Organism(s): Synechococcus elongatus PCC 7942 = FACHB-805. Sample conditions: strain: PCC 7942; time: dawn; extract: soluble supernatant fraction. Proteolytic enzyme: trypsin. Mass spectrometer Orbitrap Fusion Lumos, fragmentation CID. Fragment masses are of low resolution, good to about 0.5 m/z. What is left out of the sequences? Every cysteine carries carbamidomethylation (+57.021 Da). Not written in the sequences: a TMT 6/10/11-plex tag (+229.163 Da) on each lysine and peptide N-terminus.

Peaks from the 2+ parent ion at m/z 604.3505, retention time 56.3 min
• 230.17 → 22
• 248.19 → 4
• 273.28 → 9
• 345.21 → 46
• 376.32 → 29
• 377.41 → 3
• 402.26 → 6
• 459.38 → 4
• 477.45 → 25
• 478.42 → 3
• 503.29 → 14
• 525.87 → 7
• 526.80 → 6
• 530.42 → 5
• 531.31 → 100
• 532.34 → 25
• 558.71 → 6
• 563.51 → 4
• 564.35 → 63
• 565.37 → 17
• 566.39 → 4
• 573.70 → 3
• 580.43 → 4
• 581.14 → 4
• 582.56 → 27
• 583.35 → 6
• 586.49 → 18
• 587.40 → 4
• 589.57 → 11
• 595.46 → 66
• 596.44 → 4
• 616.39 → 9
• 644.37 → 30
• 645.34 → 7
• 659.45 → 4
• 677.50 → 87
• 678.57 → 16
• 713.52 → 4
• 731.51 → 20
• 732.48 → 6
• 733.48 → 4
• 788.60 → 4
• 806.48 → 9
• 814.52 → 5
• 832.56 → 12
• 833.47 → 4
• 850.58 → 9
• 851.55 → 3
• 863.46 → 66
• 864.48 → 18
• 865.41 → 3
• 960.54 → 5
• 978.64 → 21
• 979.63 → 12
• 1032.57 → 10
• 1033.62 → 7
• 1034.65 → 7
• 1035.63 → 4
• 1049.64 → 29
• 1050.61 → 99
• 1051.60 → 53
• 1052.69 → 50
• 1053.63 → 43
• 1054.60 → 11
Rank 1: N[Deamidated]GEISTK, probability 99%
Modifications: deamidation on N1 | Monoisotopic mass: 1206.6862 Da | Mass error: +0.2 ppm | Bond coverage: 6 of 6 | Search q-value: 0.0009 | From protein: Phycobiliprotein ApcE (apcE, P28035) | Position in protein: 317-323 | Species: Synechococcus sp. | Observed mass: 1206.686 Da | Order not fixed by the main ion series: none
Marked peaks: y1+ = 376.32; y2+ = 477.45; y3+ = 564.35; y4+ = 677.50; y5+ = 806.48; y6+ = 863.46; b1+ = 345.21; b2+ = 402.26; b3+ = 531.31; b4+ = 644.37; b5+ = 731.51; b6+ = 832.56; y2-H2O+ = 459.38; y4-H2O+ = 659.45; y5-H2O+ = 788.60; b5-H2O+ = 713.52; b6-H2O+ = 814.52; a3+ = 503.29; a4+ = 616.39; precursor-H2O++ = 595.46; y1+ isotope = 377.41; y2+ isotope = 478.42; b3+ isotope = 532.34; y3+ isotope = 565.37; b4+ isotope = 645.34; y4+ isotope = 678.57; b5+ isotope = 732.48; b6+ isotope = 833.47; y6+ isotope = 864.48